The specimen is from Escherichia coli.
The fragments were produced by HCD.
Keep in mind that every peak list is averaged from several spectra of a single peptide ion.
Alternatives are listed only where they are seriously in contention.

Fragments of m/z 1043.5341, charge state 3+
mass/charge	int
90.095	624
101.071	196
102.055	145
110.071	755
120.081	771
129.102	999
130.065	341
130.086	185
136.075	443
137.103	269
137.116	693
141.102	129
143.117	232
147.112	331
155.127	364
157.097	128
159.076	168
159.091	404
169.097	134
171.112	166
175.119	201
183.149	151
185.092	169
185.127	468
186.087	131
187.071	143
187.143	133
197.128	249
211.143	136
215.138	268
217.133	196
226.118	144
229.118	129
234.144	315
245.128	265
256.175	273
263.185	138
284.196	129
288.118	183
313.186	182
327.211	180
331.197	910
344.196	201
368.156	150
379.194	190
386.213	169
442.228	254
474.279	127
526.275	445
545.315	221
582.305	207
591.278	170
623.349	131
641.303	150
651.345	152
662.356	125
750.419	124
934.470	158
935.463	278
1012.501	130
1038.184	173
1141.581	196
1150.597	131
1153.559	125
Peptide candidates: {"GLITEHVQHTGSQR(+10.01)GEEILANWSTFATK(+8.01)": "strong, 90%"}
Molecular formula: C124[13C]12H212N34[15N]6O44; Calculated monoisotopic mass: 3127.5806 Da; Bond coverage: 10 of 27; Protein match: Glutamate synthase [NADPH] large chain (gltB, P09831); Protein's organism: Escherichia coli; Order taken from the database: G1-L2, T4-H6, Q8-E17, I18-W22, S23-T24
Interpreted peaks:
- immonium Q, 101.071
- immonium E, 102.055
- immonium H, 110.071
- y1-H2O+, 137.116
- a2+, 143.117
- y1+, 155.127
- immonium W, 159.091
- b2+, 171.112
- y2+, 256.175
- b3+, 284.196
- y3+, 327.211
- internal-TEH, 368.156
- y4+, 474.279
- a6+, 623.349
- b6+, 651.345
- y6+, 662.356
- b7+, 750.419
- b17++, 935.463